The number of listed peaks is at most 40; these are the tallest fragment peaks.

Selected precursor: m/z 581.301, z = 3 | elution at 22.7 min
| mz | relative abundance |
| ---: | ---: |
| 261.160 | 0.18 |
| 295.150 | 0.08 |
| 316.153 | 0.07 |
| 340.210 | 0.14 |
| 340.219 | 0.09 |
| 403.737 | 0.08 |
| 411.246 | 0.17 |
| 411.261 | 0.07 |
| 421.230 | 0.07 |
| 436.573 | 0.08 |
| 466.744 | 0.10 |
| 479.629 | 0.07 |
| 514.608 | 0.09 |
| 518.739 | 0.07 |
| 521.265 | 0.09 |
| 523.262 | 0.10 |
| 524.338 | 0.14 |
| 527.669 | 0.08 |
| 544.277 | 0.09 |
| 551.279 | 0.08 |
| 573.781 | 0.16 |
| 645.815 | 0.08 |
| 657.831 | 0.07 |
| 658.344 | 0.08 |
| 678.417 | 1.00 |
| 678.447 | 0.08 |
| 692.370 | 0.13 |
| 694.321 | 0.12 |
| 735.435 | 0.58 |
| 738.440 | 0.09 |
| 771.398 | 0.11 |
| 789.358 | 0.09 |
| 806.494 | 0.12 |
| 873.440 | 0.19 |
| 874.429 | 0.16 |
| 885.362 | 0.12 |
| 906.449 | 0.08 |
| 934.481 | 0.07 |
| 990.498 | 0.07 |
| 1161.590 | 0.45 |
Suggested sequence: ISKAEYDEAGPGIVHR
Reliability: 90%
PTMs: none
Molecular formula: C76H120N22O25
Calculated monoisotopic mass: 1740.8795 Da
Explained intensity: 41%
Cleavages seen: 7 of 15
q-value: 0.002
Precursor neutral mass: 1740.881 Da
Order not fixed by the main ion series: I1-S2, K3-Y6, D7-E8, P11-G12, V14-R16
Identified fragments:
411.246	y3
524.338	y4
678.417	y6
735.435	y7
403.737	y8++
771.398	y14++
692.370	b6
295.150	y2-NH3
657.831	b13-NH3++

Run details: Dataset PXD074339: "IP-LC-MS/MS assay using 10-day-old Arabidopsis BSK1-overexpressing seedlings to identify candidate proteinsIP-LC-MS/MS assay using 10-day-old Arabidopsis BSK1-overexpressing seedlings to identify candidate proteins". Material from Arabidopsis thaliana was analysed. Experimental condition: material: seedlings; time: 10 days; extract: anti-GFP immunoprecipitation. The protein sample was treated with trypsin for digestion. Instrument = timsTOF Pro; fragmentation = CID.